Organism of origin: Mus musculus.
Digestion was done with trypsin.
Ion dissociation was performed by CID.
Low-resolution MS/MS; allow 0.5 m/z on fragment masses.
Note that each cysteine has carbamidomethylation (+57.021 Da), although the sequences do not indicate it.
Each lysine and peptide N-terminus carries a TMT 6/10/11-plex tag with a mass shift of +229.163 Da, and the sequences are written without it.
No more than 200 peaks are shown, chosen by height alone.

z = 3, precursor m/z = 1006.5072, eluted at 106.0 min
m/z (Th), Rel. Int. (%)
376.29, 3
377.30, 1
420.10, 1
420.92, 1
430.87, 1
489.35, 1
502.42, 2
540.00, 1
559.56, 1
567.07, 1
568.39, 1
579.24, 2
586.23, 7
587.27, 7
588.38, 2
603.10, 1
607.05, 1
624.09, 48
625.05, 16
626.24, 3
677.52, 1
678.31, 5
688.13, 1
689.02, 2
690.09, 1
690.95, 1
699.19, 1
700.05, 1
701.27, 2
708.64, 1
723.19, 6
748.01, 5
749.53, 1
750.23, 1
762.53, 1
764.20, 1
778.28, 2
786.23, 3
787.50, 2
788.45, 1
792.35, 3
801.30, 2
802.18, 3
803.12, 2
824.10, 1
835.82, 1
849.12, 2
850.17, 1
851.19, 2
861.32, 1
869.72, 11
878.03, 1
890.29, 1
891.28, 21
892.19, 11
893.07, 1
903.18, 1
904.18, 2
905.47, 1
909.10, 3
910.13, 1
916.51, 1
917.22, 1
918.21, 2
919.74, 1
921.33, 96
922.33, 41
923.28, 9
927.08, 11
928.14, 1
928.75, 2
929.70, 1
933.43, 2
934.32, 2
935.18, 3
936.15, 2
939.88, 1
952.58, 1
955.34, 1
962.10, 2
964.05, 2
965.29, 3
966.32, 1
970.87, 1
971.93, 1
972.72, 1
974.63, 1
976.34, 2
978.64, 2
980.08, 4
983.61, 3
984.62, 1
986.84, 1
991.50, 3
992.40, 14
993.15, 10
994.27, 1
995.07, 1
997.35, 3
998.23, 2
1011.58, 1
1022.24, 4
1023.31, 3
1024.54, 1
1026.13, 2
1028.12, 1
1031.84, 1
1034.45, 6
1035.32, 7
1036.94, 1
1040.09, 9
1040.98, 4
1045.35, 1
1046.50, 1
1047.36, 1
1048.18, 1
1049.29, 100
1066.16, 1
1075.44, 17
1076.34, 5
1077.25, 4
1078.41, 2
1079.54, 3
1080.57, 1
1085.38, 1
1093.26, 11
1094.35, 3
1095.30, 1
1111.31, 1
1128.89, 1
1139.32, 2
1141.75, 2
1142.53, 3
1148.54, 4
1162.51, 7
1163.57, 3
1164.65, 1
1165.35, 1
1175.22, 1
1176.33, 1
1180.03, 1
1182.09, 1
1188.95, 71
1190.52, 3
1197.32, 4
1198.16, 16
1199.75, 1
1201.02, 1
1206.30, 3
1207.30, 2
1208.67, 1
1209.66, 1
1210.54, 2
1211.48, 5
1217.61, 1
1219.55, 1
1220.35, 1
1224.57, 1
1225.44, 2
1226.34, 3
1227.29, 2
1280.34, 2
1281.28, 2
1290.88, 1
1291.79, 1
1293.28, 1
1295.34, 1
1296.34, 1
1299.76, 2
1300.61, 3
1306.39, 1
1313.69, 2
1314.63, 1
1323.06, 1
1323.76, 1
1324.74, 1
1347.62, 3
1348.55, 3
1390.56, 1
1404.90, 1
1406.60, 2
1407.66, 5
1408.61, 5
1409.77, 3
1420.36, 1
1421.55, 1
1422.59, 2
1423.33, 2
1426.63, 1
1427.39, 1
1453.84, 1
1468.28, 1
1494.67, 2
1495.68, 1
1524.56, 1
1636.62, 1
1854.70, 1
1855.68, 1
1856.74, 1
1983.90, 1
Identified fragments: 624.09 is y5, 723.19 is y6 +V, 921.33 is y8 +PT, 1034.45 is y9 +I, 1280.34 is y11 +DM, 678.31 is b4, 792.35 is b5 +N, 891.28 is b6 +V, 1075.44 is b8 +IA, 1162.51 is b9 +S, 1347.62 is b11 +GQ, 748.01 is b12(2+) +F, 869.72 is b14(2+) +NE, 927.08 is b15(2+) +D, 992.40 is b16(2+) +M, 1049.29 is b17(2+) +I, 1040.09 is b17-H2O(2+), 1188.95 is b20-H2O(2+), 625.05 is y5 M+1, 892.19 is b6 M+1, 922.33 is y8 M+1, 1076.34 is b8 M+1, 1163.57 is b9 M+1, 1281.28 is y11 M+1
Proposed sequence: TTFVNVIASGQFNEDMIPTVGFNMR
Chance of being right: 0.99
Modified residues: only the fixed ones
Formula: C131[13C]4H210N33[15N]O40S2
Matched intensity: 61%
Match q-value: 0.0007
Source protein: ADP-ribosylation factor-like protein 8A (Arl8a, Q8VEH3)
Protein positions: 34-58
Precursor neutral mass: 3016.500 Da
Order taken from the database: T1-V4, I7-A8, G10-Q11, N13-E14, P18-T19, G21-R25